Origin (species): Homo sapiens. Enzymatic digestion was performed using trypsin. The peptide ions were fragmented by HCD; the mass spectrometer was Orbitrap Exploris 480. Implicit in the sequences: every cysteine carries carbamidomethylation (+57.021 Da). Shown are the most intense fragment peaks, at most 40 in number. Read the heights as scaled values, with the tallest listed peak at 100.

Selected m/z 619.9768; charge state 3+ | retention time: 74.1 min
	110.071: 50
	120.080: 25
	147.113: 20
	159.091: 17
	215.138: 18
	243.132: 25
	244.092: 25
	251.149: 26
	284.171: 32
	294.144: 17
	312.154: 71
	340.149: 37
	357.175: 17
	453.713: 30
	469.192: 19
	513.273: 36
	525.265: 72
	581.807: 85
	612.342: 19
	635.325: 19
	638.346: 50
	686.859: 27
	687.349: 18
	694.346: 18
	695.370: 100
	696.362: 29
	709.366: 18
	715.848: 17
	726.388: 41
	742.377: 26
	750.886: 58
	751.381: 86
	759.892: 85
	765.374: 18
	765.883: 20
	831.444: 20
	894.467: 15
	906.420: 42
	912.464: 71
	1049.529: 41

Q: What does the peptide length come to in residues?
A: 15 residues in total.

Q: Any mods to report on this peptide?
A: Yes, namely cyclisation to pyroglutamate on the N-terminus.

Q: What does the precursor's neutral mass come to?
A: Mass (neutral) 1856.909 Da, computed as (m/z − 1.00728) × 3.

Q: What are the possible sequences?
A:
- [Gln->pyro-Glu]-QDIENILHWNVTQHK	near certain

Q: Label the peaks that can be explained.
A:
110.071 immonium H
147.113 y1
159.091 immonium W
215.138 internal IE-28
243.132 internal IE
244.092 internal EN
251.149 internal LH
284.171 y2
312.154 a3
340.149 b3
357.175 internal IEN
469.192 b4
513.273 y4
525.265 y8^2
581.807 y9^2
612.342 y5
638.346 y10^2
686.859 y11-17^2
695.370 y11^2
709.366 y6-17
726.388 y6
750.886 y12-18^2
751.381 y12-17^2
759.892 y12^2
912.464 y7
1049.529 y8

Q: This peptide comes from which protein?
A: Cytoplasmic aconitate hydratase (ACO1, P21399), residues 58 to 72.

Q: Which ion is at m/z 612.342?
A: m/z 612.342, ion y5, the last 5 residues (VTQHK), charge 1+.

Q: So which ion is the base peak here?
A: What appears at m/z 695.370 is y11^2, namely the last 11 residues (NILHWNVTQHK), charge 2+.

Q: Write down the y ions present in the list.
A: y1, y2, y4, y5, y6, y7, y8, y9, y10, y11 and y12.